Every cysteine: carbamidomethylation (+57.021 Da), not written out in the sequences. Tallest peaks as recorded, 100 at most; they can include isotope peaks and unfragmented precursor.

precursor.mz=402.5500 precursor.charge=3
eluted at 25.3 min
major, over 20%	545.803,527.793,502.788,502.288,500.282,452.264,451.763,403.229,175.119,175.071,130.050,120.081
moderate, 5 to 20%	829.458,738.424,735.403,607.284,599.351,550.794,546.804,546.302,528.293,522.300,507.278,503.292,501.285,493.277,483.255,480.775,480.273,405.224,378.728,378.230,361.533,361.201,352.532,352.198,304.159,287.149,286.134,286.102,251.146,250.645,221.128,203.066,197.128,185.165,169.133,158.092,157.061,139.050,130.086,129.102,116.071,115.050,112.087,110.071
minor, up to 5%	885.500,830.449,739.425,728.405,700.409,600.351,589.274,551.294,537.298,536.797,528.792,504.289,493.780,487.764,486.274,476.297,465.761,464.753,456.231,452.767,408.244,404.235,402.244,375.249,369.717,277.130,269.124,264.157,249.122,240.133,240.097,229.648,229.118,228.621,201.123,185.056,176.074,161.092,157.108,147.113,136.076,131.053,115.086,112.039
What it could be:
* DSTFRVPVER (0.90)
Formula: C52H84N16O17
Theoretical neutral mass: 1204.6200 Da
Error: +6.7 ppm
Share of listed intensity explained: 68%
Protein: Ceruloplasmin (CP, P00450)
Residues: 789-798
Precursor neutral mass: 1204.628 Da
Residues whose order the peaks leave open: P7-V8
Explained peaks:
  112.09 imm R-NH3
  120.08 imm F
  157.11 y1-H2O
  158.09 y1-NH3
  169.13 internal-VP-CO
  175.07 a2
  175.12 y1
  176.07 a2 13C
  185.06 b2-H2O
  197.13 internal-VP
  201.12 internal-VE-CO
  203.07 b2
  221.13 internal-TF-CO
  229.12 internal-VE
  249.12 internal-TF
  250.65 y4 2+
  251.15 y4 2+ 13C
  286.10 b3-H2O
  304.16 y2
  369.72 y6-NH3 2+
  378.23 y6 2+
  378.73 y6 2+ 13C
  405.22 internal-TFR
  451.76 y7 2+
  452.26 y7 2+ 13C
  452.77 y7 2+ 13C2
  483.26 y4-NH3
  500.28 y4
  501.29 y4 13C
  502.29 y8 2+
  502.79 y8 2+ 13C
  503.29 y8 2+ 13C2
  504.29 internal-TFRV
  536.80 y9-H2O 2+
  537.30 y9-H2O 2+ 13C
  545.80 y9 2+
  546.30 y9 2+ 13C
  546.80 y9 2+ 13C2
  589.27 b5-H2O
  599.35 y5
  600.35 y5 13C
  607.28 b5
  738.42 y6-NH3
  739.43 y6-NH3 13C
  885.50 y7-NH3

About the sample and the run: The biological material was derived from Homo sapiens. The sample: material: urine; clinical group: healthy; extract: protein fraction (ultrafiltration retentate, digested); fraction: fraction 6; method: LC-MS/MS, Q Exactive. Fragmentation = HCD.